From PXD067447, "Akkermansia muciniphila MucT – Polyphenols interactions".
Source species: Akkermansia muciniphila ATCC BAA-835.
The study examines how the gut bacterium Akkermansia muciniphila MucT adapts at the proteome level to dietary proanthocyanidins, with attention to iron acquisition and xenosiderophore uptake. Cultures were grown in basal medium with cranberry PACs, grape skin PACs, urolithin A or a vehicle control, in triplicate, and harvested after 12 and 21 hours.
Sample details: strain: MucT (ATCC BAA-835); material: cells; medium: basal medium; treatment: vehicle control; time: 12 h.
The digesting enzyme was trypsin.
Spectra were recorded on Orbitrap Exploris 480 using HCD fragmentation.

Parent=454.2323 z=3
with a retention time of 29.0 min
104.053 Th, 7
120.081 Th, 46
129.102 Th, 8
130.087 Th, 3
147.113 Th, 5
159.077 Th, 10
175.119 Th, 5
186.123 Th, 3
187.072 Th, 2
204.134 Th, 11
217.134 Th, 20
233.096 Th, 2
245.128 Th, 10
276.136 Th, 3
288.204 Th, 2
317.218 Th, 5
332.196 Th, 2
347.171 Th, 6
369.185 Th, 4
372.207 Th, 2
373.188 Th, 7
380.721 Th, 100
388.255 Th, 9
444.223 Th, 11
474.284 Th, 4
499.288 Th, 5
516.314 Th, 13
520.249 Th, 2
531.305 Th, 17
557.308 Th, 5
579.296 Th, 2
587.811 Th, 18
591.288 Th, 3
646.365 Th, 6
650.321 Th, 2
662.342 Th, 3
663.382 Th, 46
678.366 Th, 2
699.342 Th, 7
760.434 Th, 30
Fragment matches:
- y(9)²⁺, 587.811
- y(4), 531.305
- a(2), 159.077
- Imm-M, 104.053
- b(6), 699.342
- y(1), 175.119
- y(3), 474.284
- y(5), 662.342
- y(2), 288.204
- y(9)-NH3²⁺, 579.296
- b(2), 187.072
Proposed peptide: DALRDQMGWIR (0.99)
Chemical formula: C58H93N19O17S | Calculated mass: 1359.6718 Da | Mass error: +2.4 ppm | Intensity explained: 17% | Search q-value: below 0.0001 | Measured neutral mass: 1359.675 Da | Order taken from the database: D1-A2, L3-Q6
Likely co-fragmented peptide: FPFQAIGK, charge 2, m/z 454.26; its peaks: y(1) 147.113, y(2) 204.134, b(2) 245.128, y(3) 317.218, y(4) 388.255, y(5) 516.314, y(6) 663.382, y(7) 760.434